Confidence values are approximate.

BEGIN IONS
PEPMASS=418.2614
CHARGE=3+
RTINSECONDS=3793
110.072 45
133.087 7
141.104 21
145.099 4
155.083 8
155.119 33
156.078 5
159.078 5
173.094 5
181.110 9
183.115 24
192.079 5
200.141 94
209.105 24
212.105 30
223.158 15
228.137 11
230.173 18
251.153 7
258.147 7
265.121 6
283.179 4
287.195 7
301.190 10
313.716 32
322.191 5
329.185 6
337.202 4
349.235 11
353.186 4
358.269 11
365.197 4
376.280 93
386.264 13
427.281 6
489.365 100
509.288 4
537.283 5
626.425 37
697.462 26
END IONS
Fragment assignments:
y1 376.280
y2 489.365
y3 626.425
y3++ 313.716
y4 697.462
y4++ 349.235
y6++ 427.281
b2 228.137
y1-H2O 358.269
a2 200.141
internal AT-CO 145.099
internal AT-H2O 155.083
internal TG 159.078
internal AT 173.094
internal AH-CO 181.110
internal AH 209.105
internal HI-CO 223.158
internal HI 251.153
internal TGV 258.147
internal AHI 322.191
internal ATGV 329.185
internal GVAH 365.197
Imm-H 110.072
whole tag 230.173
Match: NIATGVAHIK(+229.16) (0.99)
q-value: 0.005
Protein match: Small ribosomal subunit protein uS11 (rpsK, B8G1Z2)
Position in protein: 15-24
Precursor neutral mass: 1251.762 Da

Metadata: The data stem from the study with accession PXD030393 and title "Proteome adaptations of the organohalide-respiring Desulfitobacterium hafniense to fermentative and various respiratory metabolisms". Source organism: Desulfitobacterium hafniense DCB-2. Sample details: strain: DCB-2; material: cells; extract: OFF-Gel peptide fraction; fraction: 10. Digestion of the proteins employed trypsin. Fragmentation was carried out by HCD, with Orbitrap Fusion Lumos as the instrument.